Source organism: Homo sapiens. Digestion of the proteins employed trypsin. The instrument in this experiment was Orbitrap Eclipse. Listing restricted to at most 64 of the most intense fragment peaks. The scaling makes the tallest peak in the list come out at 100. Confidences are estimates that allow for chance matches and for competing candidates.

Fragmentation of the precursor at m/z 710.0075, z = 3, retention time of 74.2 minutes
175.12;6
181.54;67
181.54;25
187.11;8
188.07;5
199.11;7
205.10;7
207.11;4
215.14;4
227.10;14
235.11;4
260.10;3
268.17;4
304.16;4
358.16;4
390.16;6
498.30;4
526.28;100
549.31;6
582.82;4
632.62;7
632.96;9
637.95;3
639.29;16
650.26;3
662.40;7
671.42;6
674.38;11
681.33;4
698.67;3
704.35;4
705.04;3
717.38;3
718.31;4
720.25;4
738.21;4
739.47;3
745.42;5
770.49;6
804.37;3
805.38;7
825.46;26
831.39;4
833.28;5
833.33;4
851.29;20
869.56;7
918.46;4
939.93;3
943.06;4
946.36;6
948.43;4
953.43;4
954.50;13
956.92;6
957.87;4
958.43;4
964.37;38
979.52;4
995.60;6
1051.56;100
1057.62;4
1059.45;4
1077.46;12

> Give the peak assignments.
175.12 (y1) | 549.31 (y4) | 662.40 (y5) | 825.46 (y6) | 954.50 (y7) | 1051.56 (y8) | 526.28 (y8++) | 582.82 (y9++) | 851.29 (b7) | 964.37 (b8) | 1077.46 (b9) | 833.28 (b7-H2O) | 946.36 (b8-H2O) | 1059.45 (b9-H2O) | 199.11 (int PE-CO) | 227.10 (int PE) | 358.16 (int DEL) | 390.16 (int PEY)

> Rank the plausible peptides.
{"IMDSC[+57.0215]DELIPEYLNFIR": "99%"}

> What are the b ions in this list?
b7, b8 and b9.

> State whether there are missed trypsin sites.
None present.

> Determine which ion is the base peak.
The identity of the m/z 526.28 peak is y8++: the last 8 residues (PEYLNFIR), charge 2+.